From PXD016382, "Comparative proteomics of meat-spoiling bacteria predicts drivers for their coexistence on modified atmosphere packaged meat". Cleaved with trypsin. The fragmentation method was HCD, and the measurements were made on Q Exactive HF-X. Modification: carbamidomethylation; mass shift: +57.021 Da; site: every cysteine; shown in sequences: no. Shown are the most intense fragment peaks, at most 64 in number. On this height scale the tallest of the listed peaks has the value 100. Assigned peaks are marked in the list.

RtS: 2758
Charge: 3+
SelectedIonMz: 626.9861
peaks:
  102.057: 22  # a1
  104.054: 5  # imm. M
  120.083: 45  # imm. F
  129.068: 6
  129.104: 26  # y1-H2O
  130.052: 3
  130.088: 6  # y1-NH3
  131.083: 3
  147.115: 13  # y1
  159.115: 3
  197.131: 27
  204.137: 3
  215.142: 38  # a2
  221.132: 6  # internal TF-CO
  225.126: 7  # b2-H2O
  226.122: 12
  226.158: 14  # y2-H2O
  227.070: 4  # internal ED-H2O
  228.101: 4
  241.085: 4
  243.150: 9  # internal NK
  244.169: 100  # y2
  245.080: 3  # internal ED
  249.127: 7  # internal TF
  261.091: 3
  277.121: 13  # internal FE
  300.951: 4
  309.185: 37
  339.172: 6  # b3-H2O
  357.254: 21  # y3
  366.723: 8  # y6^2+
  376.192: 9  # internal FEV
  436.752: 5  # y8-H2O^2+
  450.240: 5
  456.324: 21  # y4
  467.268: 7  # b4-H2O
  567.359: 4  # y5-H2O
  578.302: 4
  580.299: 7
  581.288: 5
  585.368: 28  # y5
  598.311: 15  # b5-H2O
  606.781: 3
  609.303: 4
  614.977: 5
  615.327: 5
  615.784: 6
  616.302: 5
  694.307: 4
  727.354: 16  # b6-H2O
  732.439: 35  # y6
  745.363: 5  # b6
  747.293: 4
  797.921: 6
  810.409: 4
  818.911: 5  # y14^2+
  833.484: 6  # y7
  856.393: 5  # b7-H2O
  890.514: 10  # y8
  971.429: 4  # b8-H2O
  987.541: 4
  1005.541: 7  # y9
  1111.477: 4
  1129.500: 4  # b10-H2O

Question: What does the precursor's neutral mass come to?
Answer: (m/z − 1.00728) × 3 = 1877.936 Da.

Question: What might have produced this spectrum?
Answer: EINKMEEDGTFEVLPK
Match probability: 0.99

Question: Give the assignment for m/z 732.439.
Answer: You are looking at y6 at m/z 732.439, which corresponds to the last 6 residues (FEVLPK), charge 1+.

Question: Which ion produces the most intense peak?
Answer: The signal at m/z 244.169 corresponds to y2, namely the last 2 residues (PK), charge 1+.

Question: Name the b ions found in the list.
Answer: b6.

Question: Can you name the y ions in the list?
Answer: y1, y2, y3, y4, y5, y6, y7, y8, y9 and y14.